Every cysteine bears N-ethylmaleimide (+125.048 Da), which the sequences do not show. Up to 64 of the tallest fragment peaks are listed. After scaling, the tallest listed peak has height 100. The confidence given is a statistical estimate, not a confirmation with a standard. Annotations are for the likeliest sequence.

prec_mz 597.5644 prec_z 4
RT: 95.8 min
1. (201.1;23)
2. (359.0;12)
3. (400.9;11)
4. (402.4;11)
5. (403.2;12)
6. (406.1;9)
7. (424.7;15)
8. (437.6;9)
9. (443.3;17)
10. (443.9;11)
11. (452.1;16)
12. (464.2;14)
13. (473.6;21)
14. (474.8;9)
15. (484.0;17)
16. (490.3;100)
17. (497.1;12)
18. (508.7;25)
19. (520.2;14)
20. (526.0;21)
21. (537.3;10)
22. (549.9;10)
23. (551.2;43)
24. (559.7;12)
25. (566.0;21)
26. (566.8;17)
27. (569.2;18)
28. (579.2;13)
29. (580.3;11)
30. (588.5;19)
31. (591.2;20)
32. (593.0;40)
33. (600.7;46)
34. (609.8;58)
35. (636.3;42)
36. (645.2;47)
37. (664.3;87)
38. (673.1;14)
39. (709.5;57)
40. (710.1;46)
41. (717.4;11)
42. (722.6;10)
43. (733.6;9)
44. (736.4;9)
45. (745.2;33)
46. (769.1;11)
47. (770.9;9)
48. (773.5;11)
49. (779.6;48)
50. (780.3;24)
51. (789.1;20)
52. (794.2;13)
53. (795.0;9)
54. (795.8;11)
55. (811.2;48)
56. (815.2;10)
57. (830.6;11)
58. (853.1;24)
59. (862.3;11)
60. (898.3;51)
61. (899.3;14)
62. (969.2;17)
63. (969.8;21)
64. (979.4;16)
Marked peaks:
- 464.2: y4
- 551.2: y5 +S
- 664.3: y6 +L
- 811.2: y7 +F
- 898.3: y8 +S
- 549.9: y10^2 +EA
- 717.4: b7
- 508.7: b10^2 +SVL
- 609.8: b12^2 +N[Deamidated]S
- 645.2: b13^2 +A
- 710.1: b14^2 +E
- 745.2: b15^2 +A
- 789.1: b16^2 +S
- 862.3: b17^2 +F
- 600.7: b12-H2O^2
- 593.0: precursor-H2O^4
- 899.3: y8 isotope
Putative peptide: RPGGHLVSVLN[Deamidated]SAEASFLSSMVK
ID confidence: 90%
Chemical formula: C104H171N29O33S; Theoretical neutral mass: 2386.2315 Da; Share of listed intensity explained: 41%; Source protein: Regenerating islet-derived protein 3-beta (Reg3b, P35230); Residues: 71-93; Taxon: Mus musculus; Measured neutral mass: 2386.228 Da; Order taken from the database: R1-V7, S8-L10, N11-S12, S20-K23

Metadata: Peptides were produced with trypsin as the protease. Spectra were recorded on Orbitrap Fusion Lumos using HCD fragmentation. Low-resolution MS/MS; allow 0.5 m/z on fragment masses.